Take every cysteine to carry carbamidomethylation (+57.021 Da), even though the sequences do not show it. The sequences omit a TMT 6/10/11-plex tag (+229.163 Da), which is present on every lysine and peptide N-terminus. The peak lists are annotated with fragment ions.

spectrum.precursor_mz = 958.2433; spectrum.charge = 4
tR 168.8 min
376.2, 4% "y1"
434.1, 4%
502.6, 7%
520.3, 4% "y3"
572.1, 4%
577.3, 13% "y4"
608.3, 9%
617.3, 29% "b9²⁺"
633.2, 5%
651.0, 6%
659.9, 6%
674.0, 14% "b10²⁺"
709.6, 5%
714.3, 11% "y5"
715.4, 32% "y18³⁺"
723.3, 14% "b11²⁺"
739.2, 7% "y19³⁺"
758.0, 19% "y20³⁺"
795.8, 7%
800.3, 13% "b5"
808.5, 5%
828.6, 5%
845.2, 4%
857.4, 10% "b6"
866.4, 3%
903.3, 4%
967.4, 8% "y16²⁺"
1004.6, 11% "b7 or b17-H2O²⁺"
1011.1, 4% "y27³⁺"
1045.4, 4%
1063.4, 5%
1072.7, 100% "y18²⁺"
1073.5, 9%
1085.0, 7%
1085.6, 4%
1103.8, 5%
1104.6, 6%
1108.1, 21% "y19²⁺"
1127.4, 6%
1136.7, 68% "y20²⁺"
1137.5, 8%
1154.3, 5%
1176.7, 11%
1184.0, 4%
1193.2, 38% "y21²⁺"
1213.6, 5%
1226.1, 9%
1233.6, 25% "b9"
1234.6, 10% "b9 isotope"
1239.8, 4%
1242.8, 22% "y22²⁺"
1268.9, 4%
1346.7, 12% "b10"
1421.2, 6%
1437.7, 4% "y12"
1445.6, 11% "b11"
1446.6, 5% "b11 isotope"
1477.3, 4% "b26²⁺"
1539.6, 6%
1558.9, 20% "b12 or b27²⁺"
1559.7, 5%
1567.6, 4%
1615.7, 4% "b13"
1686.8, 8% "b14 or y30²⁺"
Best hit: DLNLDGFNDIVIGAPLEDDHGGAVYIYHGSGK - 0.99
Modifications: only the fixed ones
Error: +2.0 ppm
Explained intensity: 74%
Bonds covered: 15 of 31
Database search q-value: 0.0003
Protein: Integrin alpha-1 (ITGA1, P56199)
Position in protein: 580-611
Taxon: Homo sapiens
Observed mass: 3828.944 Da

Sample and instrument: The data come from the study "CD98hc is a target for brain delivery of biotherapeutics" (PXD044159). Sample source (organism): Homo sapiens. Protease: trypsin. Instrument = Orbitrap Fusion; fragmentation = CID. Fragment m/z values are accurate only to about 0.5.